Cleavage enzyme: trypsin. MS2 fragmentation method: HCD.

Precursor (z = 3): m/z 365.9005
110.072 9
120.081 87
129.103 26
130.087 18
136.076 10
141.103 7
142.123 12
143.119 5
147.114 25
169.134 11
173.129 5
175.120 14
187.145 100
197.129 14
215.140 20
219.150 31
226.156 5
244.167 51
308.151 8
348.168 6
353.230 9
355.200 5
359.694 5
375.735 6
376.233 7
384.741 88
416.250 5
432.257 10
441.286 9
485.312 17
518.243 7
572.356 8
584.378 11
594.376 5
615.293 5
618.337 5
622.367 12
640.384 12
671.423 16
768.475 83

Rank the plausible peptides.
ITLPVRPATK (0.99)

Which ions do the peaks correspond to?
129.103 (y1-H2O+), 130.087 (y1-NH3+), 147.114 (y1+), 187.145 (a2+), 197.129 (b2-H2O+), 215.140 (b2+), 353.230 (int(PVR)), 375.735 (y7-H2O++), 384.741 (y7++), 416.250 (y4+), 441.286 (y8++), 572.356 (y5+), 622.367 (int(PVRPAT)), 671.423 (y6+), 768.475 (y7+)